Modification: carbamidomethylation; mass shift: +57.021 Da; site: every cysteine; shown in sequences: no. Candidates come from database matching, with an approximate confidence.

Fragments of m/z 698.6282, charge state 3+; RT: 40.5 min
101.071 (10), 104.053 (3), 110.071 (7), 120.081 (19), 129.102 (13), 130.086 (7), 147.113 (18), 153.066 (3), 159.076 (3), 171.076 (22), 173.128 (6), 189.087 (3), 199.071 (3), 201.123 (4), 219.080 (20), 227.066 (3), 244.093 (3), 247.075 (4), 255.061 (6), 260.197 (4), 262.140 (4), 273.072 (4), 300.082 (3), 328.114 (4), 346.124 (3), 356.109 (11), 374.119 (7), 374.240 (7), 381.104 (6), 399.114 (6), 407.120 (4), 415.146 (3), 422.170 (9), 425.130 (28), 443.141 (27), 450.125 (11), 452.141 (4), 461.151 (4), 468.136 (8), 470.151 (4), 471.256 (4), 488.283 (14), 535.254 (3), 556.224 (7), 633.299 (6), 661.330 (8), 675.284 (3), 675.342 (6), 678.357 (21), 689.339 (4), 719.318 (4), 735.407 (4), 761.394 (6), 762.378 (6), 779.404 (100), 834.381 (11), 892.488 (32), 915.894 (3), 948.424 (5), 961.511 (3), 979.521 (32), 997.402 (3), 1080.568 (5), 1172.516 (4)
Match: DMQDGFDISHNPW[Oxidation]ICDK
ID confidence: low, 60%
Close rivals: DMQDGFDISHNP[Oxidation]WICDK [very low, 15%]
Observed mass: 2092.863 Da
Explained peaks for the first candidate:
101.071 10 imm Q
104.053 3 imm M
110.071 7 imm H
120.081 19 imm F
129.102 13 y1-18
130.086 7 y1-17
147.113 18 y1
153.066 3 ?
159.076 3 ?
171.076 22 ?
173.128 6 ?
189.087 3 ?
199.071 3 ?
201.123 4 ?
219.080 20 a2
227.066 3 ?
244.093 3 ?
247.075 4 b2
255.061 6 ?
260.197 4 ?
262.140 4 y2
273.072 4 ?
300.082 3 ?
328.114 4 ?
346.124 3 ?
356.109 11 ?
374.119 7 ?
374.240 7 ?
381.104 6 ?
399.114 6 ?
407.120 4 ?
415.146 3 ?
422.170 9 y3
425.130 28 ?
443.141 27 ?
450.125 11 ?
452.141 4 ?
461.151 4 ?
468.136 8 ?
470.151 4 ?
471.256 4 ?
488.283 14 ?
535.254 3 y4
556.224 7 ?
633.299 6 ?
661.330 8 ?
675.284 3 ?
675.342 6 ?
678.357 21 ?
689.339 4 ?
719.318 4 y5-18
735.407 4 ?
761.394 6 ?
762.378 6 ?
779.404 100 ?
834.381 11 y6
892.488 32 ?
915.894 3 y15-17^2+
948.424 5 y7
961.511 3 ?
979.521 32 ?
997.402 3 ?
1080.568 5 ?
1172.516 4 y9

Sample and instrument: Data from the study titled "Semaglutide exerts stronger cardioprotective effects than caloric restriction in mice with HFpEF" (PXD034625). Species: Mus musculus. Experimental condition: material: blood plasma. Protease for the digest: trypsin. Fragmented by HCD.